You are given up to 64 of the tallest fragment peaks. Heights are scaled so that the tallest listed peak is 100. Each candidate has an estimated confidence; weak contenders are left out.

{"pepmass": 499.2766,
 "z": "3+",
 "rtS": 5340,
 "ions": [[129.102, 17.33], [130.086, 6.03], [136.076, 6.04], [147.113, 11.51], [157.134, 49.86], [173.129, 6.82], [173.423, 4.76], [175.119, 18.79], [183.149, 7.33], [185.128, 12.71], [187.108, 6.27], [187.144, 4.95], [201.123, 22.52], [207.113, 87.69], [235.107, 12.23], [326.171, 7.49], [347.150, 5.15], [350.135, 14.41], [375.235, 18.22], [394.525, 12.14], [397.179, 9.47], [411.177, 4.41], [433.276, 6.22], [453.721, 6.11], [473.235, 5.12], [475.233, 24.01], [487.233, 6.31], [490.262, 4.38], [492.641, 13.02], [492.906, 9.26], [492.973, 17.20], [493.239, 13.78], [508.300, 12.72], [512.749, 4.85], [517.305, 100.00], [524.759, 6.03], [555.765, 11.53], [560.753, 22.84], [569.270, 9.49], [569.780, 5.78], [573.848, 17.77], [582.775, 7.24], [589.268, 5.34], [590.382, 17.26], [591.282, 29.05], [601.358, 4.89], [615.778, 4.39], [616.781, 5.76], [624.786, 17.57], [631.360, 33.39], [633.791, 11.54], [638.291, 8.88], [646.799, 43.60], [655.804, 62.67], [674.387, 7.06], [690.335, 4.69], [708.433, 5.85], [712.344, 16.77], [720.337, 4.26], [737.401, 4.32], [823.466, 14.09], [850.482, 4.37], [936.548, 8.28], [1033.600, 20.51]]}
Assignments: [(147.113, "y1"), (433.276, "y4"), (708.433, "y6"), (823.466, "y7"), (936.548, "y8"), (1033.600, "y9"), (517.305, "y9 2+"), (573.848, "y10 2+"), (631.360, "y11 2+"), (235.107, "b2"), (350.135, "b3"), (129.102, "y1-H2O"), (130.086, "y1-NH3"), (508.300, "y9-H2O 2+"), (207.113, "a2"), (326.171, "internal DLP"), (473.235, "internal FDLP")]
Top candidate: SFDLPLDFKGTKK - 0.99
PTMs: none | Molecular formula: C70H110N16O20 | Precursor error: -0.2 ppm | Intensity explained: 39% | Bond coverage: 8 of 12 | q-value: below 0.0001 | Neutral mass: 1494.808 Da | Order taken from the database: S1-F2, F8-K9, G10-K12

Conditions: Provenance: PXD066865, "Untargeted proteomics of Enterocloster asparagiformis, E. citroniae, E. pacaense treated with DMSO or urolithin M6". Sample details: material: cell lysate; treatment: vehicle (DMSO); time: 4 h. Protein digestion was performed with trypsin. Tandem mass spectra were obtained on Orbitrap Fusion.